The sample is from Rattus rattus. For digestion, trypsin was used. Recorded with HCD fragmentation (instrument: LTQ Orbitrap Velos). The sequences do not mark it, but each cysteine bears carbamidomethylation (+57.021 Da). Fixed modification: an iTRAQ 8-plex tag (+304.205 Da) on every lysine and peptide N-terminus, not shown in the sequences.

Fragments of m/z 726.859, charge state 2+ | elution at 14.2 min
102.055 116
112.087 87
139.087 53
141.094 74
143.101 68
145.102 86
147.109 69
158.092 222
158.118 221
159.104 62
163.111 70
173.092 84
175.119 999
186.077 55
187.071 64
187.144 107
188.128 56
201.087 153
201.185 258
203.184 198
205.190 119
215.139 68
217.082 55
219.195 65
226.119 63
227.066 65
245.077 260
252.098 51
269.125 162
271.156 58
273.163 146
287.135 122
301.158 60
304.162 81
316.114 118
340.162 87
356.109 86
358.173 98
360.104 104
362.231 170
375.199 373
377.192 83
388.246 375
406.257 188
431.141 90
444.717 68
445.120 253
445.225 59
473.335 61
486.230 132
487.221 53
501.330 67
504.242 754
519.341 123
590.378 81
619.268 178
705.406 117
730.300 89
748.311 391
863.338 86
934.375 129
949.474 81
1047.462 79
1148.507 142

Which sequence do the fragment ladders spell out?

The precursor m/z of 726.859 at charge 2+ translates to a neutral mass of 1451.703 Da.

Beginning at water plus a proton (19.018), read the y ions from the C-terminus:
y1 175.119: +156.101 = R
y2 304.162: +129.043 = E
y3 375.199: +71.037 = A
y4 504.242: +129.043 = E
y5 619.268: +115.026 = D
y6 748.311: +129.043 = E
y7 863.338: +115.027 = D
y8 934.375: +71.037 = A
y9 1047.462: +113.087 = L/I
What remains between the final y ion and the whole peptide (MH+)? 405.25 = T with the terminal +304.21

b series, N-terminal end first, starting from the mass of a proton (1.007):
b1 406.257: +405.250 = T with the terminal +304.21
b2 519.341: +113.084 = L/I
b3 590.378: +71.037 = A
b4 705.406: +115.028 = D
b6 949.474: +244.068 = a gap, perhaps D + E

The peptide matched here is TLADEDEAER; its mass is calculated as 1451.705 Da. The steps do not tell L from I, so the letters chosen there are not shown by the ladders.

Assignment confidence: 0.99
Fragment ions: 102.055 is E immonium, 112.087 is R-NH3 immonium, 158.092 is y1-NH3, 173.092 is int EA-CO, 175.119 is y1, 187.071 is int AD, 201.087 is int EA, 217.082 is int DE-CO, 227.066 is int DE-H2O, 245.077 is int DE, 287.135 is y2-NH3, 304.162 is y2, 316.114 is int ADE, 358.173 is y3-NH3, 360.104 is int DED, 375.199 is y3, 406.257 is b1, 431.141 is int ADED, 486.230 is y4-H2O, 501.330 is b2-H2O, 504.242 is y4, 519.341 is b2, 590.378 is b3, 619.268 is y5, 705.406 is b4, 730.300 is y6-H2O, 748.311 is y6, 863.338 is y7, 934.375 is y8, 949.474 is b6, 1047.462 is y9